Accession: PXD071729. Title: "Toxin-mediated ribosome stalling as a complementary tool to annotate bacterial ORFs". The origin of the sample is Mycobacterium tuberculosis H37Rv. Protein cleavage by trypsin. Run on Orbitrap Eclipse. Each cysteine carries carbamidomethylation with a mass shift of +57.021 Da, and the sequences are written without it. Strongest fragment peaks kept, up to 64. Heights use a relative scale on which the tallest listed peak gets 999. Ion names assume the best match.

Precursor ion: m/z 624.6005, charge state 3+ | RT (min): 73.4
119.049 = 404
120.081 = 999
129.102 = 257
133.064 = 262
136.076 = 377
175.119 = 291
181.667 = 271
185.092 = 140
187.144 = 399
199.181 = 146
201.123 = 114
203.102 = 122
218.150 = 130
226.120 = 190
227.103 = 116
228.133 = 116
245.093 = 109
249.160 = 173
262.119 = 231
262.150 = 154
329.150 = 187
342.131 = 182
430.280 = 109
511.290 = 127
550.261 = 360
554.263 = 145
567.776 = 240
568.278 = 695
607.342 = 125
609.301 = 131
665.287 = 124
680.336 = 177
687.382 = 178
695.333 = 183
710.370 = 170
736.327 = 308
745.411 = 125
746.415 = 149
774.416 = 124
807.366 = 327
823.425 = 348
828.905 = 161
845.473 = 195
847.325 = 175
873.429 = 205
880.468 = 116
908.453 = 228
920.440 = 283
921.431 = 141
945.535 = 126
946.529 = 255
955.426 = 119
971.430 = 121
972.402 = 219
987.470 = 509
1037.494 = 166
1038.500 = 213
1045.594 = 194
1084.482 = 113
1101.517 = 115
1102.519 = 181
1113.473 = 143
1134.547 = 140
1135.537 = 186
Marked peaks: 175.12 y1; 550.26 y4; 665.29 y5; 736.33 y6; 807.37 y7; 847.33 b9; 120.08 F immonium; 136.08 Y immonium
Top hit: CAGADLSGDAFAADYPDR
Reliability: 90%
Elemental formula: C78H114N22O30S
Monoisotopic mass: 1870.7792 Da
Mass error: +0.3 ppm
Share of listed intensity explained: 21%
Bond coverage: 6 of 17
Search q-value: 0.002
Precursor neutral mass: 1870.780 Da